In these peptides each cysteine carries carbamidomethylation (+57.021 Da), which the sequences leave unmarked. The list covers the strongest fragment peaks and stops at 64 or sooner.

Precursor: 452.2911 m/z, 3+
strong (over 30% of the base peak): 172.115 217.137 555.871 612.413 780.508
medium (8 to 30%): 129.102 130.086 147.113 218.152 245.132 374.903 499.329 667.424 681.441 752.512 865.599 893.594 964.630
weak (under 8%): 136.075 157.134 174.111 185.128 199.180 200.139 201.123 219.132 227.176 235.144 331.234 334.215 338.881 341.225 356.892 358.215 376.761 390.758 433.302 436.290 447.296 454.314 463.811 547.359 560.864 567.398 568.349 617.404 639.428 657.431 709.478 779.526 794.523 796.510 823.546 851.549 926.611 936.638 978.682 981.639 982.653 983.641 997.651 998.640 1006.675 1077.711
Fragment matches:
129.102,y1-H2O
130.086,y1-NH3
147.113,y1
157.134,int(LA-CO)
185.128,int(LA)
199.180,int(LL-CO)
200.139,y2-H2O
201.123,y2-NH3
217.137,a2
218.152,y2
227.176,int(LL)
245.132,b2
331.234,y3
358.215,b3
454.314,int(LALR)
463.811,y8 2+
499.329,y9 2+
547.359,y10-NH3 2+
555.871,y10 2+
612.413,y11 2+
657.431,y6
796.510,y7-NH3
926.611,y8
997.651,y9
Candidate: MLLALRINVLAK, 0.99
Mods: none
Monoisotopic mass: 1353.8530 Da
Mass error: -1.1 ppm
Cleavages seen: 8 of 11
From protein: Histidine ammonia-lyase (HAL, P42357)
Residues: 209-220
Neutral mass: 1353.851 Da

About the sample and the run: Material from Homo sapiens was analysed. Proteolytic enzyme: trypsin. Note that fragmentation was by HCD.